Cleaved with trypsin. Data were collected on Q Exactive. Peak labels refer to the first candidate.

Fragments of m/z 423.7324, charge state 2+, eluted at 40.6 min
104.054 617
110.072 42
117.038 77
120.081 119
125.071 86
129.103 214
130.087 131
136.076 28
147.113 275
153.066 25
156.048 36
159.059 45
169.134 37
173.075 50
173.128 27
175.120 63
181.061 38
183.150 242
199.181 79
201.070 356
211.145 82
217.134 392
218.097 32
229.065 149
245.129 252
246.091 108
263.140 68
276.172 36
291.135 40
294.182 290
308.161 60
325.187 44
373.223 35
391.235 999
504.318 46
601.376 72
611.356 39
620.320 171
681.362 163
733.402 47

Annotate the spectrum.
147.113 [y1 +K], 294.182 [y2 +F], 391.235 [y3 +P], 504.318 [y4 +I], 601.376 [y5 +P], 246.091 [b2 +MN], 129.103 [y1-H2O], 130.087 [y1-NH3], 276.172 [y2-H2O], 373.223 [y3-H2O], 229.065 [b2-NH3], 218.097 [a2], 183.150 [int. PI-CO], 211.145 [int. PI], 217.134 [int. PF-CO], 245.129 [int. PF], 325.187 [int. NPI], 104.054 [immonium M], 120.081 [immonium F]

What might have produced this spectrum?
MNPIPFK
Probability: 0.99

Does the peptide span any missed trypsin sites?
Zero.

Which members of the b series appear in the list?
b2.